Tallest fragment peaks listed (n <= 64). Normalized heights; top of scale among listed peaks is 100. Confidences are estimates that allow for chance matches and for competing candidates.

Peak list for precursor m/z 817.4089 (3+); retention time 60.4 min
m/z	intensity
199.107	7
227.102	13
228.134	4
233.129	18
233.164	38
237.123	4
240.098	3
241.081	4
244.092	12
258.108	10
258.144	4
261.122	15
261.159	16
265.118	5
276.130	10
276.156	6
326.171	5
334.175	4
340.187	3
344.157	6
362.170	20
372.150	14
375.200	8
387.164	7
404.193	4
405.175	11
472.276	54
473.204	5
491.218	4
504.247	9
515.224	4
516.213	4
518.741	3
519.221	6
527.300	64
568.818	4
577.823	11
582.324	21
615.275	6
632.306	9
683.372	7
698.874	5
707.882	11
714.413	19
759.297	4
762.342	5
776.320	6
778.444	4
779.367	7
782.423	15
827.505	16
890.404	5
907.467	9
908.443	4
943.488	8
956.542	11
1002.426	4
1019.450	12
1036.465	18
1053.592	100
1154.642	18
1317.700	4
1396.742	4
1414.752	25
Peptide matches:
- FLNEQFQEPYTPELK(gg)PVEK - firm
Modified residues: a diglycine remnant of ubiquitin on K15
Chemical formula: C113H168N26O35
Mass error: -4.8 ppm
Bonds covered: 14 of 18
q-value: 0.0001
Taxon: Mus musculus
Explained peaks:
y2: 276.156
y4: 472.276
y5: 714.413
y6: 827.505
y7: 956.542
y8: 1053.592
y8 2+: 527.300
y9: 1154.642
y9 2+: 577.823
y10: 1317.700
y11: 1414.752
y11 2+: 707.882
b2: 261.159
b3: 375.200
b4: 504.247
b5: 632.306
b6: 779.367
b8: 1036.465
y2-H2O: 258.144
y9-H2O 2+: 568.818
y11-H2O: 1396.742
y11-H2O 2+: 698.874
b5-NH3: 615.275
b6-NH3: 762.342
b7-NH3: 890.404
b8-NH3: 1019.450
a2: 233.164
internal TP: 199.107
internal EP: 227.102
internal LN: 228.134
internal PY-CO: 233.129
internal YT-CO: 237.123
internal EQ-H2O: 240.098
internal NE: 244.092
internal EQ: 258.108
internal PY: 261.122
internal YT: 265.118
internal PVE: 326.171
internal PEL: 340.187
internal PYT-H2O: 344.157
internal PYT: 362.170
internal NEQ: 372.150
internal EQF-H2O: 387.164
internal QFQ: 404.193
internal EQF: 405.175
internal NEQF: 519.221
internal PELK(gg): 582.324
internal PELK(gg)PV: 778.444

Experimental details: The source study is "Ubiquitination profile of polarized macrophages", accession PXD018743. organism=Mus musculus. Recorded for this sample: material: macrophages; treatment: lipopolysaccharide; extract: K-ε-GG ubiquitin remnant peptide enrichment. The enzyme used for digestion was trypsin. Fragmentation was carried out by HCD, with Q Exactive as the instrument.